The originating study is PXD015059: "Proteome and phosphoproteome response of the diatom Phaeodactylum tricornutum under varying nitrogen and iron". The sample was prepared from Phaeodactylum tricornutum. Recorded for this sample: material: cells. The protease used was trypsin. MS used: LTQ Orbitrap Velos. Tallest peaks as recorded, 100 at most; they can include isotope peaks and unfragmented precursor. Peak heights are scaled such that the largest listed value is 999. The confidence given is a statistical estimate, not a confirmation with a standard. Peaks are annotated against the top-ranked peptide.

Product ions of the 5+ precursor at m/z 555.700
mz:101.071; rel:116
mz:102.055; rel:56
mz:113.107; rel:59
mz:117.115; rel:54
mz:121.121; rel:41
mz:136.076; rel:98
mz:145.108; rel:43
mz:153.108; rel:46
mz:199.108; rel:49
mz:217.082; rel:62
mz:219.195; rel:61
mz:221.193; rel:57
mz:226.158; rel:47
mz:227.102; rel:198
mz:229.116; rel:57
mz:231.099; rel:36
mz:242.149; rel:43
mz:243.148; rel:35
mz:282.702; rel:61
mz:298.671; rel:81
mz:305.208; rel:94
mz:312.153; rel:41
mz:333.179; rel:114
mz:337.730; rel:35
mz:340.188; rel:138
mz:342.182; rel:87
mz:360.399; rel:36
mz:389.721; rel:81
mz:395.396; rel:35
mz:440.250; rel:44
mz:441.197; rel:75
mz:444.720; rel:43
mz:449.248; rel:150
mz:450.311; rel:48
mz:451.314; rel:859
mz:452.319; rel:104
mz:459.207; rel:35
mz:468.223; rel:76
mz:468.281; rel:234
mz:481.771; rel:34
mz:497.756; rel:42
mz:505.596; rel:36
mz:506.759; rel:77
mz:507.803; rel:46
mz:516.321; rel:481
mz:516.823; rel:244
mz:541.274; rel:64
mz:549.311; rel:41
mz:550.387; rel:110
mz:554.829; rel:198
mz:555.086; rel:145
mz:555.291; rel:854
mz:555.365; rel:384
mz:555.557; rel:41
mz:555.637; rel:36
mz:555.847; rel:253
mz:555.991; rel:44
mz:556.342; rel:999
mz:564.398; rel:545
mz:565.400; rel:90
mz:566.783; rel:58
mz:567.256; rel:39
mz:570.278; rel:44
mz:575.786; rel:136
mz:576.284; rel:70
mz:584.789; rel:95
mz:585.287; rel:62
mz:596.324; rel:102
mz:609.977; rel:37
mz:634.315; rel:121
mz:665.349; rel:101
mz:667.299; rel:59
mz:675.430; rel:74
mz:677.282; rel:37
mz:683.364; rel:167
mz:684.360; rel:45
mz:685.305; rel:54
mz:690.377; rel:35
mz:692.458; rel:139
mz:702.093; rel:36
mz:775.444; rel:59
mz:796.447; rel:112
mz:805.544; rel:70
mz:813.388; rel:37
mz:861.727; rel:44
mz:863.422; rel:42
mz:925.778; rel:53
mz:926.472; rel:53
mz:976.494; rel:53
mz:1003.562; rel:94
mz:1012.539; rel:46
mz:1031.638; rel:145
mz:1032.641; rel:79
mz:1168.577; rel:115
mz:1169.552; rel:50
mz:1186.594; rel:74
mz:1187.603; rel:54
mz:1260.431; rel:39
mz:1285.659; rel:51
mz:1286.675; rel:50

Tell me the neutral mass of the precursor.
2773.464 Da, which is the difference m/z − 1.00728 multiplied by 5.

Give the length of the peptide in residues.
It has 19 residues.

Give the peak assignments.
451.31 is y1 +K[iTRAQ8plex], 226.16 is y1 2+, 564.40 is y2 +I, 282.70 is y2 2+, 692.46 is y3 +Q, 805.54 is y4 +L, 1031.64 is y6 +PE, 516.32 is y6 2+, 468.28 is b1 +[iTRAQ8plex]-Y, 596.32 is b2 +Q, 683.36 is b3 +S, 796.45 is b4 +L, 1012.54 is b6 +TD, 1186.59 is b8 +SS, 1285.66 is b9 +V, 675.43 is y3-NH3, 507.80 is y6-NH3 2+, 665.35 is b3-H2O, 1168.58 is b8-H2O, 1169.55 is b8-NH3, 199.11 is internal EP-CO, 217.08 is internal TD, 227.10 is internal EP, 229.12 is internal LD, 231.10 is internal TE, 242.15 is internal LQ, 340.19 is internal PEL, 459.21 is internal LDTE, 101.07 is immonium Q, 102.06 is immonium E, 136.08 is immonium Y, 113.11 is reporter, 117.12 is reporter, 121.12 is reporter, 452.32 is y1 iso1, 516.82 is y6 2+ iso1, 565.40 is y2 iso1, 1032.64 is y6 iso1, 1187.60 is b8 iso1

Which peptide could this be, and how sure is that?
* [iTRAQ8plex]-YQSLTDSSVLDTEPELQIK[iTRAQ8plex] (confident)

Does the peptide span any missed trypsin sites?
No.

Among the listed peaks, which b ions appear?
b1, b2, b3, b4, b6, b8 and b9.